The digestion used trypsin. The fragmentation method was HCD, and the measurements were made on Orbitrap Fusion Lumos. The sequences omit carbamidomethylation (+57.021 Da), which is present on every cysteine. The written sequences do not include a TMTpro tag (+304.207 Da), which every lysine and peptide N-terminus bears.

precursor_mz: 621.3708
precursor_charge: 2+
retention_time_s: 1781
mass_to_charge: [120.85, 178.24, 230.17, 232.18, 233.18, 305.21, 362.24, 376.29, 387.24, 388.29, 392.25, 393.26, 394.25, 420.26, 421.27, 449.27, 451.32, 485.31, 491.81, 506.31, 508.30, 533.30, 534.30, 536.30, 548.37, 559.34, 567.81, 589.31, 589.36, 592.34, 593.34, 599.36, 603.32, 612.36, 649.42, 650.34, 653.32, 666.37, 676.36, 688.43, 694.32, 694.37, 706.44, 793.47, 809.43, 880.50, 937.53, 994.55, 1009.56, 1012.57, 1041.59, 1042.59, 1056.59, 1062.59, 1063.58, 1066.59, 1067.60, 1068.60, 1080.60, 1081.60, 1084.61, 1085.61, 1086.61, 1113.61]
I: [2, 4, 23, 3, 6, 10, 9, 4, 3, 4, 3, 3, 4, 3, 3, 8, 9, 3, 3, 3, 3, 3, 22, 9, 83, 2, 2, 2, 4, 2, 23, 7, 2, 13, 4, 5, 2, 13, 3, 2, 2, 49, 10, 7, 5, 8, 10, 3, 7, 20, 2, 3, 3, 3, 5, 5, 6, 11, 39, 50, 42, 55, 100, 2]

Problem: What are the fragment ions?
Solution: 451.32 is y1, 548.37 is y2, 649.42 is y3, 706.44 is y4, 793.47 is y5, 880.50 is y6, 362.24 is b1, 449.27 is b2, 536.30 is b3, 694.37 is b5, 688.43 is y4-H2O, 676.36 is b5-H2O, 421.27 is a2, 508.30 is a3, 666.37 is a5, 612.36 is prec-H2O++, 305.21 is intact tag

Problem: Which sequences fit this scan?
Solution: GSSGTPK (prob. 0.99)